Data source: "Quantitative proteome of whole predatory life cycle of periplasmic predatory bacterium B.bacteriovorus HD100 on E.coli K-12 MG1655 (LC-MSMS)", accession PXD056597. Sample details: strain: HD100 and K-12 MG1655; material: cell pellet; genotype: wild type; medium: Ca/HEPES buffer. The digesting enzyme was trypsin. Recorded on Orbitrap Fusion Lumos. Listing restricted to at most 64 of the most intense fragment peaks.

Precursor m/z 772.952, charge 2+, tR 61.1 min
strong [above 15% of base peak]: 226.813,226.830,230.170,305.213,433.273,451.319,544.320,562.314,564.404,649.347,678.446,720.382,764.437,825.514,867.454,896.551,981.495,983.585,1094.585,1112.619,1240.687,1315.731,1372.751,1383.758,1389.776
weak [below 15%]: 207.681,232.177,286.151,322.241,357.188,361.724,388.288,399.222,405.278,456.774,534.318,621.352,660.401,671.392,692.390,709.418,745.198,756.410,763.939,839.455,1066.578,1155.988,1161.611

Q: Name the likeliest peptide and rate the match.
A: (+304.21)-QESAFNLK(+304.21)
Estimated confidence: 0.99
Next best: none close

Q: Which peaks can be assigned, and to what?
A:
305.213	cleaved tag
405.278	a1+
433.273	b1+
451.319	y1+
534.318	a2+
562.314	b2+
564.404	y2+
621.352	a3+
649.347	b3+
678.446	y3+
692.390	a4+
720.382	b4+
763.939	parent-H2O++
764.437	parent-NH3++
825.514	y4+
839.455	a5+
867.454	b5+
896.551	y5+
981.495	b6+
983.585	y6+
1066.578	a7+
1094.585	b7+
1112.619	y7+

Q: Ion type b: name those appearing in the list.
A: b1, b2, b3, b4, b5, b6 and b7.